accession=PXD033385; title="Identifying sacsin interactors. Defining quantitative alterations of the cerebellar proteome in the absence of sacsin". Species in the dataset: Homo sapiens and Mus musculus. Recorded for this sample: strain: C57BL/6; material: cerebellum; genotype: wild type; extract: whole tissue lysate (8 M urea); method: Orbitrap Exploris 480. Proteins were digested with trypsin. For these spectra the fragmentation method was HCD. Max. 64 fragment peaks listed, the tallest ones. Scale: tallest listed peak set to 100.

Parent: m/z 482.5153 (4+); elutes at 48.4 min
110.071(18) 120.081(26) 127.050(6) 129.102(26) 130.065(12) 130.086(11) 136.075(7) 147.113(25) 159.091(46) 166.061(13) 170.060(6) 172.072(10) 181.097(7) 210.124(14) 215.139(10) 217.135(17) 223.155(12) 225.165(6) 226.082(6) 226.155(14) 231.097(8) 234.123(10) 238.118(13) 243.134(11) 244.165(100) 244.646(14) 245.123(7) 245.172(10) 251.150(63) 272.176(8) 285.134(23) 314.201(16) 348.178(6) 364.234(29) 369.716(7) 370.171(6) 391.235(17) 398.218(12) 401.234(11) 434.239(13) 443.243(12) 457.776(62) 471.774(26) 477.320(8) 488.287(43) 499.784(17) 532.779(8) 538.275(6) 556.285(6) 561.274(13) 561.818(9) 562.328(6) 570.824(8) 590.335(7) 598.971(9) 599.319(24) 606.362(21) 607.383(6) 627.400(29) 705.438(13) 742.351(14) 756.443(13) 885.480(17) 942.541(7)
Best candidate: LHIIEVGTPPT(-h2o)GNQPFPK - 70%; LHIIEVGT(-h2o)PPTGNQPFPK - 15%
The peaks do not settle the modification site.
Interpreted peaks under the best match: 147.113 y1; 244.165 y2; 391.235 y3; 488.287 y4; 244.646 y4²⁺; 532.779 y10²⁺; 251.150 b2; 364.234 b3; 477.320 b4; 606.362 b5; 570.824 b11²⁺; 129.102 y1-H2O; 130.086 y1-NH3; 226.155 y2-H2O; 599.319 y5-NH3; 942.541 b9-H2O; 471.774 b9-H2O²⁺; 561.818 b11-H2O²⁺; 590.335 b12-H2O²⁺; 223.155 a2; 172.072 int GN; 181.097 int PT(-h2o); 215.139 int IE-CO; 238.118 int PT(-h2o)G; 243.134 int IE; 110.071 Imm-H; 120.081 Imm-F